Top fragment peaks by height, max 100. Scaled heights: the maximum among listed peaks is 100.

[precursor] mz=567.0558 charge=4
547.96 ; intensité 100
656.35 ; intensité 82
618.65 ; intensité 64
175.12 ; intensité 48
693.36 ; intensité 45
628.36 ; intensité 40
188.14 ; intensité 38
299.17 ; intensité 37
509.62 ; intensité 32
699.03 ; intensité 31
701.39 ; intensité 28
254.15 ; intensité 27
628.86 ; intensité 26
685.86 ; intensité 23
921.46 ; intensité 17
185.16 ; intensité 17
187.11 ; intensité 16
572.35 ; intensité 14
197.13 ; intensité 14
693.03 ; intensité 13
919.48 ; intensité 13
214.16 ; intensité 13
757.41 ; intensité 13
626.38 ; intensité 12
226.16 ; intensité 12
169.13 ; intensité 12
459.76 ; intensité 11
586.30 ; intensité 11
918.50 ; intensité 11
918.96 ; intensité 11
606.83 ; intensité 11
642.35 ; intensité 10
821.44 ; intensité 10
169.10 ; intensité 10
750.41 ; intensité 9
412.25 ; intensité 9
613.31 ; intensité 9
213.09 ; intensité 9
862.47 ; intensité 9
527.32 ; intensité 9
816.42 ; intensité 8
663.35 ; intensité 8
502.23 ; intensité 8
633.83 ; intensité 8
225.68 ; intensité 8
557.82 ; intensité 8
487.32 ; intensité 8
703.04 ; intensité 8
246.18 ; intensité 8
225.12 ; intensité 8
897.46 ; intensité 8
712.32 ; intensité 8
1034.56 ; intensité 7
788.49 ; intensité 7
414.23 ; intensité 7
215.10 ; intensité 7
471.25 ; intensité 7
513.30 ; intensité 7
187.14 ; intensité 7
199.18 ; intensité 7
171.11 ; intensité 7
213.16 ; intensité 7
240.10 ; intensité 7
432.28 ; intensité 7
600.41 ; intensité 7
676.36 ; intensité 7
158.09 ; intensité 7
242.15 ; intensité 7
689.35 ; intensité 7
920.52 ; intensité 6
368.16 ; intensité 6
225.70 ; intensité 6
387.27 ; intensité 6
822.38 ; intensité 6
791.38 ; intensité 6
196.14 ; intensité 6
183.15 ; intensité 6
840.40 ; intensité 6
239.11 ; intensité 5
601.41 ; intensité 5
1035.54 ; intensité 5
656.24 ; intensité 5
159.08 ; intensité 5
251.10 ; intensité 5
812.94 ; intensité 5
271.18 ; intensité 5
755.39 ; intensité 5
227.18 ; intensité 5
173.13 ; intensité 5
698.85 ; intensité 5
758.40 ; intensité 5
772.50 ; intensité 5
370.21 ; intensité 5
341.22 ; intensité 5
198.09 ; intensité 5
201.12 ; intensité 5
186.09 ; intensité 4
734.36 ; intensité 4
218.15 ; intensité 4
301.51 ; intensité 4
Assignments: [(175.12, "y(1) +R"), (387.27, "y(3) +IV"), (572.35, "y(5) +GQ"), (701.39, "y(6) +E"), (816.42, "y(7) +D"), (628.36, "y(11)++"), (685.86, "y(12)++ +D"), (509.62, "y(13)+++ +R"), (821.44, "y(14)++ +D"), (547.96, "y(14)+++"), (586.30, "y(15)+++ +D"), (618.65, "y(16)+++ +P"), (656.35, "y(17)+++ +L"), (699.03, "y(18)+++ +Q"), (171.11, "b(1) +(+57.02)-L"), (299.17, "b(2) +Q"), (412.25, "b(3) +L"), (158.09, "y(1)-NH3"), (918.96, "y(16)-NH3++"), (271.18, "a(2)"), (185.16, "internal-IV-CO"), (186.09, "internal-GQ"), (213.09, "internal-PD"), (213.16, "internal-IV"), (214.16, "internal-QL-CO"), (242.15, "internal-QL"), (341.22, "internal-QIV")]
Ranked matches: {"(+57.02)-LQLPDDRDGLRLDEGQIVR": "strong"}
Calculated monoisotopic mass: 2264.1873 Da
Error: +3.0 ppm
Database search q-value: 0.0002
Residues whose order the peaks leave open: G9-L12, G15-Q16, I17-V18

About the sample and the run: The sample material stems from Streptomyces peucetius subsp. caesius. Proteins were subjected to digestion with trypsin. Instrument: Q Exactive HF (fragmentation by HCD).